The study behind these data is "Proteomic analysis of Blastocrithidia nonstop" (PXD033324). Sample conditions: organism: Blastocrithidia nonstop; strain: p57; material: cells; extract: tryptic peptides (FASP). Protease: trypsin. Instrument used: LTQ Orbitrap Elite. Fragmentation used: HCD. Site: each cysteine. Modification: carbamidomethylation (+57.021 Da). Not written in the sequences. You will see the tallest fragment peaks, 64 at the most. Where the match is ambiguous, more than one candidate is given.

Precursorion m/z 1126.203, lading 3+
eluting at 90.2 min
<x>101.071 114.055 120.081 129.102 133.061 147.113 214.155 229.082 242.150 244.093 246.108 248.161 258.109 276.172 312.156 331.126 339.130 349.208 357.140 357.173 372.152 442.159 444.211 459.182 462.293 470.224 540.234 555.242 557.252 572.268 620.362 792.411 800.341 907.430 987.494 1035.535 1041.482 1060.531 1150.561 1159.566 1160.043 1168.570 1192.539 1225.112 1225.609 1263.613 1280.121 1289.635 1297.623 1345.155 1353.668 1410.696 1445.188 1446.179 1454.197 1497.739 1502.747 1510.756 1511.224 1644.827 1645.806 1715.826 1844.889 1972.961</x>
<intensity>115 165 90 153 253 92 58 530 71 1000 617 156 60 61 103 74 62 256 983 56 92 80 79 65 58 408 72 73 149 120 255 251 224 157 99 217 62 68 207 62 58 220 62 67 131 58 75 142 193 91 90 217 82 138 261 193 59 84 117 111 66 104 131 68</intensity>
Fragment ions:
ion	m/z
imm(Q)	101.071
b1	114.055
imm(F)	120.081
y1-H2O	129.102
y1	147.113
int. QL-CO	214.155
b2	229.082
int. QL	242.150
int. DQ	244.093
y2	248.161
int. EQ	258.109
int. FK	276.172
int. SNE	331.126
b3-H2O	339.130
y3	349.208
b3	357.140
int. NEQ	372.152
int. DQLS	444.211
int. SNEQ	459.182
y4	462.293
b4	470.224
b5-NH3	540.234
b5	557.252
y6	620.362
y8	792.411
b7	800.341
y9	907.430
y10	1035.535
b9	1041.482
y19(2+)	1060.531
y11	1150.561
y21-H2O(2+)	1159.566
y21-NH3(2+)	1160.043
y21(2+)	1168.570
y22(2+)	1225.112
y22(2+) iso1	1225.609
y23-H2O(2+)	1280.121
y12	1297.623
y24-NH3(2+)	1345.155
y24(2+)	1353.668
y13	1410.696
y26-H2O(2+)	1445.188
y26(2+)	1454.197
y14	1497.739
y27(2+)	1510.756
y15	1644.827
y16	1715.826
y17	1844.889
y18	1972.961
Top hit: [Acetyl]-ADQLSNEQISEFKEAFSLFDKDGDGTITTK (prob. 0.99)
Modified residues: acetylation on the N-terminus
Intensity explained: 81%
Cleavages seen: 26 of 29
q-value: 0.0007
Neutral mass: 3375.587 Da